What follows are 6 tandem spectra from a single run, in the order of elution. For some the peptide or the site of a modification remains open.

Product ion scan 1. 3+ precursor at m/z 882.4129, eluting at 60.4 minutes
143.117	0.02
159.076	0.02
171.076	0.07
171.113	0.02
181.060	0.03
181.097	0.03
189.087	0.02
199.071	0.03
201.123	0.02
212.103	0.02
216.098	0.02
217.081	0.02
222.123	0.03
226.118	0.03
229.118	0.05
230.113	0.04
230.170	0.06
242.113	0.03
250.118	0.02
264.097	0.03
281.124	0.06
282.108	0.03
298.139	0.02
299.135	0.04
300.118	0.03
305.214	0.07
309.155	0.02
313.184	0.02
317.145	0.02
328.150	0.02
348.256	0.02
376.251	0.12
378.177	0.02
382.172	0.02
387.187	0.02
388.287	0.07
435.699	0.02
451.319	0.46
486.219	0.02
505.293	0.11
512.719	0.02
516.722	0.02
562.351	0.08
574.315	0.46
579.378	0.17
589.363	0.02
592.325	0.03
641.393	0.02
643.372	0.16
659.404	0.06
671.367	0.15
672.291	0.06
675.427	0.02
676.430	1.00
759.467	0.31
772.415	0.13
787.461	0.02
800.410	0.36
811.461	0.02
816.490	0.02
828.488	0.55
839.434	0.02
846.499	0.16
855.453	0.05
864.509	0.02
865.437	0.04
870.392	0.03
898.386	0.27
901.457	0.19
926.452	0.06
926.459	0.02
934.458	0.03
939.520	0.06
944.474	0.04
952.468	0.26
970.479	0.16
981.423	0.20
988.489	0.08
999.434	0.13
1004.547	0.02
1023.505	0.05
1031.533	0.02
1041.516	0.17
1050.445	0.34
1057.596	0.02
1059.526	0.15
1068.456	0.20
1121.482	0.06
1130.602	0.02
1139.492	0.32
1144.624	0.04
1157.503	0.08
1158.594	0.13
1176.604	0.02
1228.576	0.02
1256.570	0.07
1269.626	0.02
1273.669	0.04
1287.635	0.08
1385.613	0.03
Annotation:
* 451.319 = y1 +K(+304.21)
* 579.378 = y2 +Q
* 676.430 = y3 +P
* 944.474 = y5 +ST(+79.97)
* 376.251 = b1 +(+304.21)-A
* 505.293 = b2 +E
* 672.291 = b3 +S(+79.97)
* 898.386 = b5 +PE
* 999.434 = b6 +T
* 1157.503 = b8 +SA
* 1256.570 = b9 +V
* 1385.613 = b10 +E
* 562.351 = y2-17
* 659.404 = y3-17
* 759.467 = y4-98
* 839.434 = y4-18
* 846.499 = y5-98
* 926.459 = y5-18
* 574.315 = b3-98
* 671.367 = b4-98
* 800.410 = b5-98
* 901.457 = b6-98
* 981.423 = b6-18
* 988.489 = b7-98
* 1068.456 = b7-18
* 1059.526 = b8-98
* 1139.492 = b8-18
* 1158.594 = b9-98
* 1287.635 = b10-98
* 348.256 = a1
* 870.392 = a5
* 1228.576 = a9
* 143.117 = int AV-28
* 159.076 = int SA
* 171.076 = int TS-18
* 171.113 = int AV
* 189.087 = int TS
* 199.071 = int ES-18
* 201.123 = int VE-28
* 212.103 = int TQ-18
* 216.098 = int QS
* 217.081 = int ES
* 226.118 = int PQ
* 229.118 = int VE
* 230.113 = int TQ
* 299.135 = int STQ-18
* 317.145 = int STQ
* 328.150 = int PET
* 387.187 = int SAVE
* 486.219 = int PETSA
* 305.214 = tag ion
Proposed sequence: (+304.21)-AES(+79.97)PETSAVESTQST(+79.97)PQK(+304.21) (confidence 98%)
Explained intensity: 67%

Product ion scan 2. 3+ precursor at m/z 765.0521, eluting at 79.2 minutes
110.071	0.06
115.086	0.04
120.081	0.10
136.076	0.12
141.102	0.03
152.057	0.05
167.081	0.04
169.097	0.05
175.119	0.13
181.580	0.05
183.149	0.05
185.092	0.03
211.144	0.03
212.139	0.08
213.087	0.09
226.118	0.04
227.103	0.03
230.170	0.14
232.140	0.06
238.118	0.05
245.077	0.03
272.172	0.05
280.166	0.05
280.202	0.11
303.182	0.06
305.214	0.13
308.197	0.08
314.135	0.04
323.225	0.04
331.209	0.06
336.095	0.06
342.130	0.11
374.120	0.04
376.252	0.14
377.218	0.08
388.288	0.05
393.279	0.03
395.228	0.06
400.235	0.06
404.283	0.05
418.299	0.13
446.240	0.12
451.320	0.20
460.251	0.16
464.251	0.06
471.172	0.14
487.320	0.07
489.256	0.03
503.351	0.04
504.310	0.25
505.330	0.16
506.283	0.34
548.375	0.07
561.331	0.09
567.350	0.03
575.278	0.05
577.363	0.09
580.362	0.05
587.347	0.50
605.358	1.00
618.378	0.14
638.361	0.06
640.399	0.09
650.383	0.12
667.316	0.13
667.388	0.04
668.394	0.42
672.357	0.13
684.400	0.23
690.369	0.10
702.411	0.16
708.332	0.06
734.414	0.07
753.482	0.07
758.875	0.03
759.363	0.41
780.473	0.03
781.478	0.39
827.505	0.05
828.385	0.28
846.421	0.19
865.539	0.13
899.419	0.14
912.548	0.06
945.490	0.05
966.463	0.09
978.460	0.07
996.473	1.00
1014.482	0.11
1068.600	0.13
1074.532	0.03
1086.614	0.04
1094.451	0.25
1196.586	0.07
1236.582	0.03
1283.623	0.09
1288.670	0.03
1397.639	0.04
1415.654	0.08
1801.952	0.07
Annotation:
* 175.119 = y1 +R
* 232.140 = y2 +G
* 331.209 = y3 +V
* 460.251 = y4 +E
* 575.278 = y5 +D
* 759.363 = y7 +PS
* 1094.451 = y10 +PAS(+79.97)
* 376.252 = b1 +(+304.21)-A
* 504.310 = b2 +Q
* 605.358 = b3 +T
* 702.411 = b4 +P
* 912.548 = b6 +PI
* 1086.614 = b8 +SS
* 828.385 = y8-98
* 899.419 = y9-98
* 996.473 = y10-98
* 1196.586 = y12-98
* 1283.623 = y13-98
* 587.347 = b3-18
* 684.400 = b4-18
* 1068.600 = b8-18
* 577.363 = a3
* 141.102 = int PA-28
* 167.081 = int PS-18
* 169.097 = int PA
* 183.149 = int PI-28
* 185.092 = int PS
* 211.144 = int PI
* 245.077 = int DE
* 308.197 = int PPI
* 336.095 = int PAS(+79.97)
* 395.228 = int PPIS
* 305.214 = tag ion
Proposed sequence: (+304.21)-AQTPPISSLPAS(+79.97)PSDEVGR (confidence 99%)
Explained intensity: 49%

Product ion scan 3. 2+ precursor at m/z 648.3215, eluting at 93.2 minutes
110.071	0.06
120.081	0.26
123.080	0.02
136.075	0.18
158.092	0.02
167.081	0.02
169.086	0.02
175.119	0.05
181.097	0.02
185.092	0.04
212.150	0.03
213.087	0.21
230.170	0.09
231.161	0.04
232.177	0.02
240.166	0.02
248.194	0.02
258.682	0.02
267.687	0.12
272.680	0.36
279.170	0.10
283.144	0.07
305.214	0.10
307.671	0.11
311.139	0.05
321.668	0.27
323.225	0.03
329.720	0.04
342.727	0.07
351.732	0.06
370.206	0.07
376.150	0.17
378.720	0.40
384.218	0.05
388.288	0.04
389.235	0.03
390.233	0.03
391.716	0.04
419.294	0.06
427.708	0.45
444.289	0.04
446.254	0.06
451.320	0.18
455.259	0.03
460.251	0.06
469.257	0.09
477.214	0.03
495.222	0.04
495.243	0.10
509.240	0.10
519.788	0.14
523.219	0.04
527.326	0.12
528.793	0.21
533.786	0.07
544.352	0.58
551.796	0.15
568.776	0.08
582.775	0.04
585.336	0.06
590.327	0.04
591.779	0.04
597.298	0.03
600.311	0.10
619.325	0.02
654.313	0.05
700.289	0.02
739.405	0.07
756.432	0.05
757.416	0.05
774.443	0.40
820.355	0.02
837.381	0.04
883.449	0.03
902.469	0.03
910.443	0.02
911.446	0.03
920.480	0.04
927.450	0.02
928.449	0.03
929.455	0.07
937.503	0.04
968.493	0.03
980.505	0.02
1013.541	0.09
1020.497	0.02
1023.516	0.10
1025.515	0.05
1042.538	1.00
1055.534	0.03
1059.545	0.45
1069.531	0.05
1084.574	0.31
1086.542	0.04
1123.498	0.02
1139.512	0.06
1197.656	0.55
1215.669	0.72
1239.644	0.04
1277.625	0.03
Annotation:
* 279.170 = y2 +FL
* 654.313 = y5 +PDY
* 427.708 = b4^2+
* 509.240 = b5^2+ +Y
* 582.775 = b6^2+ +F
* 544.352 = b2-98
* 756.432 = b4-98
* 837.381 = b4-17
* 378.720 = b4-98^2+
* 460.251 = b5-98^2+
* 533.786 = b6-98^2+
* 376.150 = int PDY
* 523.219 = int PDYF
* 120.081 = immonium F
* 136.075 = immonium Y
* 305.214 = tag ion
Proposed sequence: (+304.21)-RT(+79.97)PDYFL (confidence 90%)
Explained intensity: 25%

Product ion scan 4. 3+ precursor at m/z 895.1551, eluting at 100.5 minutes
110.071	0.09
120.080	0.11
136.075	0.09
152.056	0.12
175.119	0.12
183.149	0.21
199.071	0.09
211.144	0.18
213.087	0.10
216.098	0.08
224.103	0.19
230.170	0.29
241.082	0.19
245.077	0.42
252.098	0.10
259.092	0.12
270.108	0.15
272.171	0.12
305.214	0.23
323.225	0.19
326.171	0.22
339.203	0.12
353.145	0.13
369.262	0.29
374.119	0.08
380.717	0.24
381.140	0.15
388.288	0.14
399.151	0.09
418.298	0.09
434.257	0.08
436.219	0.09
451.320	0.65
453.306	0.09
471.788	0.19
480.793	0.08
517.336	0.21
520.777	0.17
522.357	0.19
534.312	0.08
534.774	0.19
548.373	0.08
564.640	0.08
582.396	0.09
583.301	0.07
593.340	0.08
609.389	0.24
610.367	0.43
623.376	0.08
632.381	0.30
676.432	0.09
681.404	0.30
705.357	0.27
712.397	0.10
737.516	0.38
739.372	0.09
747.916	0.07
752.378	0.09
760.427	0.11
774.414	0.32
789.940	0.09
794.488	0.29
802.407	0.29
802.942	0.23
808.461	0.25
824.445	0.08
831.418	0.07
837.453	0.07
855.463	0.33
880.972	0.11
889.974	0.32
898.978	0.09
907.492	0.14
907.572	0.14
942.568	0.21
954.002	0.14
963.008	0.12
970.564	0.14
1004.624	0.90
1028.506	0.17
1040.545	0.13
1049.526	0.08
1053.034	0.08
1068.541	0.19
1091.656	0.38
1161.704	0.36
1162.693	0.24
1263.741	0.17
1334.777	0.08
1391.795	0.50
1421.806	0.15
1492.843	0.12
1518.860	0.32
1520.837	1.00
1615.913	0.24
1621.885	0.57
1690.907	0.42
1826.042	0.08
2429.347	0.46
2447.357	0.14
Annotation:
* 175.119 = y1 +R
* 272.171 = y2 +P
* 610.367 = y5 +PLQ
* 681.404 = y6 +A
* 794.488 = y7 +L
* 907.572 = y8 +L
* 1004.624 = y9 +P
* 1091.656 = y10 +S
* 1162.693 = y11 +A
* 1263.741 = y12 +T
* 1334.777 = y13 +A
* 1421.806 = y14 +S
* 1518.860 = y15 +P
* 1615.913 = y16 +P
* 808.461 = y16^2+
* 1826.042 = y18 +PL
* 1068.541 = b6
* 534.774 = b6^2+
* 583.301 = b7^2+ +P
* 593.340 = y5-17
* 1053.034 = y20-17^2+
* 760.427 = b4-98
* 380.717 = b4-98^2+
* 970.564 = b6-98
* 534.312 = b7-98^2+
* 712.397 = b11-98^2+
* 752.378 = b11-18^2+
* 747.916 = b12-98^2+
* 831.418 = b13-18^2+
* 1040.545 = a6
* 339.203 = int PLQ
* 305.214 = tag ion
Proposed sequence: (+304.21)-TRS(+79.97)EPLPPSATASPLLAPLQPR (confidence 55%); or (+304.21)-T(+79.97)RSEPLPPSATASPLLAPLQPR (confidence 40%)

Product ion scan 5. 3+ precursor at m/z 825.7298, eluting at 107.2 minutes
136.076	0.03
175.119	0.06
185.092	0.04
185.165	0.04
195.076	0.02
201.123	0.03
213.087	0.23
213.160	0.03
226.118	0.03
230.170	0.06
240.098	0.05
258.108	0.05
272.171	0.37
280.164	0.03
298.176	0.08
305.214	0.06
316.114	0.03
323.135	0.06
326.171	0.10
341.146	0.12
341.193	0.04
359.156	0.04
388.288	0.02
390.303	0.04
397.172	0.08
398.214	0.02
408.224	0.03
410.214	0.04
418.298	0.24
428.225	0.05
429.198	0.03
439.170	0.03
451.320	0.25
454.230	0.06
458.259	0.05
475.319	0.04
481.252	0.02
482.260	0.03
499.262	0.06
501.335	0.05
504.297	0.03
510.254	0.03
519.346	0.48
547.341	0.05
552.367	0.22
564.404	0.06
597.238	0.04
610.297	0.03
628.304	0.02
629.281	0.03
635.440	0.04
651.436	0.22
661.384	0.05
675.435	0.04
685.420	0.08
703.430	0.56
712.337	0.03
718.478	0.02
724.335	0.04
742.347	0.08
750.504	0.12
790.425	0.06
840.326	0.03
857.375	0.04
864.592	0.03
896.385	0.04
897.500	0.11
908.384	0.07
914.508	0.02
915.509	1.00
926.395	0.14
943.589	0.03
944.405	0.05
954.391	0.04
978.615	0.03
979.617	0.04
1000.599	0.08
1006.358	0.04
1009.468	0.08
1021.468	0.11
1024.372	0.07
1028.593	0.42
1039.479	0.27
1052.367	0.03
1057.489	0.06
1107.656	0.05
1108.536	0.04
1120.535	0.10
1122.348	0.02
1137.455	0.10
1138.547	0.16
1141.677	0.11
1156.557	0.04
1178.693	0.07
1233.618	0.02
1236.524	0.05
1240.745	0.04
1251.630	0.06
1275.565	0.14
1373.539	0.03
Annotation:
* 175.119 = y1 +R
* 272.171 = y2 +P
* 439.170 = y3 +S(+79.97)
* 597.238 = y5 +AS
* 840.326 = y7 +NE
* 1122.348 = y9 +S(+79.97)D
* 418.298 = b1 +(+304.21)-L
* 519.346 = b2 +T
* 703.430 = b4 +PS
* 915.509 = b6 +PD
* 1028.593 = b7 +I
* 1141.677 = b8 +I
* 1240.745 = b9 +V
* 341.193 = y3-98
* 428.225 = y4-98
* 499.262 = y5-98
* 628.304 = y6-98
* 742.347 = y7-98
* 857.375 = y8-98
* 1024.372 = y9-98
* 1137.455 = y10-98
* 1236.524 = y11-98
* 501.335 = b2-18
* 685.420 = b4-18
* 897.500 = b6-18
* 390.303 = a1
* 675.435 = a4
* 1000.599 = a7
* 185.092 = int PS
* 185.165 = int IV-28
* 213.087 = int PD
* 213.160 = int IV
* 326.171 = int PDI
* 397.172 = int PSPD
* 510.254 = int PSPDI
* 305.214 = tag ion
Proposed sequence: (+304.21)-LTPSPDIIVLS(+79.97)DNEASS(+79.97)PR (confidence 99%)
Explained intensity: 56%

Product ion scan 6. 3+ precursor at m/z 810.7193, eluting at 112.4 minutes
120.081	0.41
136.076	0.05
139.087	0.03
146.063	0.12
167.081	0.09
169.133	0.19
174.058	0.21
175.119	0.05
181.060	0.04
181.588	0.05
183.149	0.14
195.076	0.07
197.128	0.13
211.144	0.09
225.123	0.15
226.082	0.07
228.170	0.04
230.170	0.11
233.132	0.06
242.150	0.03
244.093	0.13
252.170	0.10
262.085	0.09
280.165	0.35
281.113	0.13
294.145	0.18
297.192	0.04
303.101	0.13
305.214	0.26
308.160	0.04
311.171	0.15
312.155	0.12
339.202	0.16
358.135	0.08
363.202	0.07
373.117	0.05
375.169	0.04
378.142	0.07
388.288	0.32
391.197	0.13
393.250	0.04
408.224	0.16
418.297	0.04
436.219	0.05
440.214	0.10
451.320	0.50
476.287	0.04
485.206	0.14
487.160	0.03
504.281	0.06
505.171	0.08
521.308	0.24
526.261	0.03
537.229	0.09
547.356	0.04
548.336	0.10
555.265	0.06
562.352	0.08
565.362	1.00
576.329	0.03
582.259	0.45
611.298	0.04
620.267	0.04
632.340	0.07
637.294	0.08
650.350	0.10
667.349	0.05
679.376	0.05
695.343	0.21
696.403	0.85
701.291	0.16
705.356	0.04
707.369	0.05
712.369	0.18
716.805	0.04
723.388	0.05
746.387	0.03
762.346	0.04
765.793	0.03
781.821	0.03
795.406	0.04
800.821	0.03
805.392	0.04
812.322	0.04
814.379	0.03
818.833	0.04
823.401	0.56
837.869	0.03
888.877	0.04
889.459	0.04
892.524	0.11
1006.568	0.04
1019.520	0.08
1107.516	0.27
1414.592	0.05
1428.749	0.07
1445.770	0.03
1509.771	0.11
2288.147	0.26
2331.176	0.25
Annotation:
* 451.320 = y1 +K(+304.21)
* 565.362 = y2 +N
* 696.403 = y3 +M
* 1509.771 = y10
* 174.058 = b1 +(+42.01)-M
* 303.101 = b2 +E
* 548.336 = y2-17
* 679.376 = y3-17
* 892.524 = y5-64
* 1006.568 = y6-64
* 1445.770 = y10-64
* 746.387 = y10-18^2+
* 485.206 = b4-98
* 582.259 = b5-98
* 695.343 = b6-98
* 823.401 = b7-98
* 1019.520 = b9-98
* 146.063 = a1
* 311.171 = int PVN
* 339.202 = int PLQ
* 358.135 = int NEN
* 375.169 = int NM(+15.99)L
* 378.142 = int LS(+79.97)P
* 440.214 = int PVNE
* 505.171 = int NENM(+15.99)
* 701.291 = int PVNENM(+15.99)
* 305.214 = tag ion
Proposed sequence: (+42.01)-MELS(+79.97)PLQPVNENM(+15.99)LMNK(+304.21) (confidence 99%)
Explained intensity: 47%

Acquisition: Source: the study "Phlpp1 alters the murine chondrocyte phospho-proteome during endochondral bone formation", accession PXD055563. Species of origin: Mus musculus. Sample conditions: material: chondrocytes; extract: phosphopeptide enriched (Fe-NTA); fraction: 04. The peptides result from digestion with trypsin. Spectra from Orbitrap Fusion Lumos.